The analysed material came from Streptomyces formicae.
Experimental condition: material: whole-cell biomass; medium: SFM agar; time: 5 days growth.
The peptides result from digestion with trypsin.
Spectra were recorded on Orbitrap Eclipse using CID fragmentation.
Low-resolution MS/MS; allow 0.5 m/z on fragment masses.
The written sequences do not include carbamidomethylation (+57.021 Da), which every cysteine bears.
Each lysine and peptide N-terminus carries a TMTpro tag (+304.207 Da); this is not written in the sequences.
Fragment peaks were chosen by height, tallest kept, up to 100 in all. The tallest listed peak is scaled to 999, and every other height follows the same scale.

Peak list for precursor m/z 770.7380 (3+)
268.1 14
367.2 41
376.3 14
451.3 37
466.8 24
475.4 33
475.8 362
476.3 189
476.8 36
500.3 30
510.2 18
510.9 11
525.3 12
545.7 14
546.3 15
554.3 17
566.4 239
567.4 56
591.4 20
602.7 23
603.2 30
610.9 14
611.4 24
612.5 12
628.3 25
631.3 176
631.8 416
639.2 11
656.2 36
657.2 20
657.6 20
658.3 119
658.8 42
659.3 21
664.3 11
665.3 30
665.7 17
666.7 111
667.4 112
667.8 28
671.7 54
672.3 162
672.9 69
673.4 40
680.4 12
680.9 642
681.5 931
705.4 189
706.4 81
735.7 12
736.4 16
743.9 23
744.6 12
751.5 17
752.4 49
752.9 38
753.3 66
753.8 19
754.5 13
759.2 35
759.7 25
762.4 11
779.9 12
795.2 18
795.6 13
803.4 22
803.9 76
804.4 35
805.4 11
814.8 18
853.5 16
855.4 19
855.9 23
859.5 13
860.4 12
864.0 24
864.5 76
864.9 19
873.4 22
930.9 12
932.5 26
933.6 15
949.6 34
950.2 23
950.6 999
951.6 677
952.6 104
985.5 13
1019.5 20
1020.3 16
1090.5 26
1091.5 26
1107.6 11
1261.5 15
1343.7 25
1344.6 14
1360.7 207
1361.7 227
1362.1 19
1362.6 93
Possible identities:
  ASQNPGCANGVPTSVDK | firm
Chemical formula: C84[13C]14H162N24[15N]4O33S
Mass error: -0.4 ppm
Intensity explained: 50%
Backbone bonds with an ion: 10 of 16
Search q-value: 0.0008
Protein: Amine oxidase (KY5_6313, A0A291QHY4)
Residues: 357-373
Observed mass: 2309.192 Da
Residues the ladder does not order: A1-Q3, P5-C7, N9-G10, P12-T13
What each peak is:
- 451.3: y(1)
- 475.8: y(6)^2
- 566.4: y(2)
- 567.4: y(2) 13C
- 591.4: b(3)
- 631.3: b(10)^2
- 665.3: y(3)
- 672.3: b(11)-H2O^2 or b(11)-NH3^2
- 680.9: b(11)^2
- 705.4: b(4)
- 706.4: b(4) 13C
- 752.4: y(4)
- 803.4: y(13)^2
- 950.6: y(6)
- 951.6: y(6) 13C
- 1019.5: b(7)
- 1020.3: b(7) 13C
- 1090.5: b(8)
- 1343.7: b(11)-NH3
- 1344.6: b(11)-NH3 13C
- 1360.7: b(11)